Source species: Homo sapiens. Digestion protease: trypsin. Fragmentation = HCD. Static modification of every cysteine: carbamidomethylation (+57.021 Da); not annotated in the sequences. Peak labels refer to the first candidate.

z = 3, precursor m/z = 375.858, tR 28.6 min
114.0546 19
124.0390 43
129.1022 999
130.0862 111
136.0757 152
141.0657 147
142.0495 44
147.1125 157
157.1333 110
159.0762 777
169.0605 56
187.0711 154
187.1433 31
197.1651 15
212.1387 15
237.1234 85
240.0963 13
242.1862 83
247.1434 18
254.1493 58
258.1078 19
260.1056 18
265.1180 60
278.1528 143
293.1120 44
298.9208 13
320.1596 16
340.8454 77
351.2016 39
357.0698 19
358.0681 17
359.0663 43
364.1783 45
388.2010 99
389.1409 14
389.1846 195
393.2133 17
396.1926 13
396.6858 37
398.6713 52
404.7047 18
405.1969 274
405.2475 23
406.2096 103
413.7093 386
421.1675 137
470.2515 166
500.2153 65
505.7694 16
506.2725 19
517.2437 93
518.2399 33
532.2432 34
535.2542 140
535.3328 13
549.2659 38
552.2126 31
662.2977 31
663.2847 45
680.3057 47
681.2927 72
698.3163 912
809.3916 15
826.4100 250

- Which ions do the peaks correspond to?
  {"147.1125": "y1+", "278.1528": "y2+", "406.2096": "y3+", "535.2542": "y4+", "698.3163": "y5+", "826.4100": "y6+", "413.7093": "y6++", "470.2515": "y7++", "505.7694": "y8++", "187.0711": "b2+", "129.1022": "y1-H2O+", "130.0862": "y1-NH3+", "388.2010": "y3-H2O+", "389.1846": "y3-NH3+", "517.2437": "y4-H2O+", "680.3057": "y5-H2O+", "681.2927": "y5-NH3+", "809.3916": "y6-NH3+", "404.7047": "y6-H2O++", "405.1969": "y6-NH3++", "169.0605": "b2-H2O+", "159.0762": "a2+", "240.0963": "internal-EQ-H2O", "242.1862": "internal-IK", "258.1078": "internal-EQ", "260.1056": "internal-QM", "265.1180": "internal-YE-CO", "293.1120": "internal-YE", "405.2475": "internal-IKY", "421.1675": "internal-YEQ", "549.2659": "internal-KYEQ", "552.2126": "internal-YEQM", "136.0757": "Y immonium", "506.2725": "y8++ 13C"}

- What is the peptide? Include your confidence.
  DAIKYEQMK (confidence 99%)

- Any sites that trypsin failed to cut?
  1 (after K4).

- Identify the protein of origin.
  Meiosis-specific nuclear structural protein 1 (MNS1, Q8NEH6), residues 145 to 153.